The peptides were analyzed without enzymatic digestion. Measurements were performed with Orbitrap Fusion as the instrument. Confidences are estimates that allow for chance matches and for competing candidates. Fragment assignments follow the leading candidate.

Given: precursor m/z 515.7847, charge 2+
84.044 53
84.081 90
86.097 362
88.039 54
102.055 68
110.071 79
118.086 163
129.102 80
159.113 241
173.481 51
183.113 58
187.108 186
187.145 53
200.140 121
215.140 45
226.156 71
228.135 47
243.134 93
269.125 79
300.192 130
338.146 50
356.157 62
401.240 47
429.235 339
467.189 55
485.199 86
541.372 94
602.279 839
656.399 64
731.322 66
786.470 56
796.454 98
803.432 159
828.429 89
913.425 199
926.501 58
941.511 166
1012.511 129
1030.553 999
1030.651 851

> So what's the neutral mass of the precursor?
The m/z less the proton mass (1.00728), all multiplied by 2, is 1029.555 Da.

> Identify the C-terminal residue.
Alanine (A).

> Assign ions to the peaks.
m/z 541.372: y5
m/z 656.399: y6 +D
m/z 803.432: y7 +M[+15.9949]
m/z 228.135: b2 +NL
m/z 828.429: b7
m/z 941.511: b8 +L
m/z 200.140: a2
m/z 84.081: immonium K-NH3
m/z 86.097: immonium L/I
m/z 88.039: immonium D

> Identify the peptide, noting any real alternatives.
NLM[+15.9949]DPKLLA
Match confidence: confident
Looks chimeric with: SVLEPGNSEV [z=2] - y1 118.086, b2 187.108, b3 300.192, b4 429.235, y6 602.279, y7 731.322, b9 913.425